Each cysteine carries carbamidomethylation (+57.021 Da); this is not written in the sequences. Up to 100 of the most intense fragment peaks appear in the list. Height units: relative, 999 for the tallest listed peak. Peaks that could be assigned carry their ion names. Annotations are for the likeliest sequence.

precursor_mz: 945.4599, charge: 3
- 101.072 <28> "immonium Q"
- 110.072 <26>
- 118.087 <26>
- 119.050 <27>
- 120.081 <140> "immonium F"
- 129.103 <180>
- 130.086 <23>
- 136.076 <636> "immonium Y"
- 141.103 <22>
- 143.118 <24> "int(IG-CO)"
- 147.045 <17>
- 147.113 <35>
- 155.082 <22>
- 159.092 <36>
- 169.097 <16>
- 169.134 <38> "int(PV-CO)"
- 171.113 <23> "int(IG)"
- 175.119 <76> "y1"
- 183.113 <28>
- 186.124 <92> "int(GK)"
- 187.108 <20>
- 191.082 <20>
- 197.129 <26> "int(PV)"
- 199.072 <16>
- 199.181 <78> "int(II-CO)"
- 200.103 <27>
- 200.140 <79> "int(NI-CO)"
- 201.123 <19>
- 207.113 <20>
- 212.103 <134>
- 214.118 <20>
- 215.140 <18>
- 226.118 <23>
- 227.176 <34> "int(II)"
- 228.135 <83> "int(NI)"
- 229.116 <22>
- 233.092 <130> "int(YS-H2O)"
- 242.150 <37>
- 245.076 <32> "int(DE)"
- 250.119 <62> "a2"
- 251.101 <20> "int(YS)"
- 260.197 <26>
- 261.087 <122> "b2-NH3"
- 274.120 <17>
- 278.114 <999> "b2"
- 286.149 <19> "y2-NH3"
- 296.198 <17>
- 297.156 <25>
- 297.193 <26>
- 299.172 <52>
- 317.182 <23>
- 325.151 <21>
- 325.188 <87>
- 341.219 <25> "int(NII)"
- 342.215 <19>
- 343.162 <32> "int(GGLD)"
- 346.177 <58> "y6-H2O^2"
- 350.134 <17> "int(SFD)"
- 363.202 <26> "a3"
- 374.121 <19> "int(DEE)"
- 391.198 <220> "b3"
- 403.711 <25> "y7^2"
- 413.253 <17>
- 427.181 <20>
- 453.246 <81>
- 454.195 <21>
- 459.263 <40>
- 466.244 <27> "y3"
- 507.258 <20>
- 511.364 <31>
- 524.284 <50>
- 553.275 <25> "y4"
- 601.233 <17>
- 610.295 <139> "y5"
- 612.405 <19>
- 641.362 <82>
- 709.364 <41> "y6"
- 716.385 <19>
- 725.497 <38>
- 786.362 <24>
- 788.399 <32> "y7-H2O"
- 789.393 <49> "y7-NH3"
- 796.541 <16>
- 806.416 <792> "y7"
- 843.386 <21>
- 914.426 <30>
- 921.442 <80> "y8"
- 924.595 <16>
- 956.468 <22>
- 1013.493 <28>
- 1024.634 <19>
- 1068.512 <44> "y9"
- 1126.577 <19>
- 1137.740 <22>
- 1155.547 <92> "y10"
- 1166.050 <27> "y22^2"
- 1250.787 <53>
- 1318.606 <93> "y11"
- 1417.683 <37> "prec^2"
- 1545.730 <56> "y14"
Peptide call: YNIIGGLDEEGKGAVYSFDPVGSYQR (99%)
Molecular formula: C127H188N32O42
Theoretical neutral mass: 2833.3559 Da
Error: +0.7 ppm
Share of listed intensity explained: 71%
Bond coverage: 14 of 25
Protein: Proteasome subunit beta type-1 (PSMB1, P20618)
Protein positions: 135-160
Measured neutral mass: 2833.358 Da
Order not fixed by the main ion series: Y1-N2, G5-K12, G13-V15, Y24-Q25

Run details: Source organism: Homo sapiens. Sample details: material: peripheral blood mononuclear cells; treatment: inflammatory stimulation plus dexamethasone; extract: cytoplasmic proteins. Spectra were acquired by HCD fragmentation.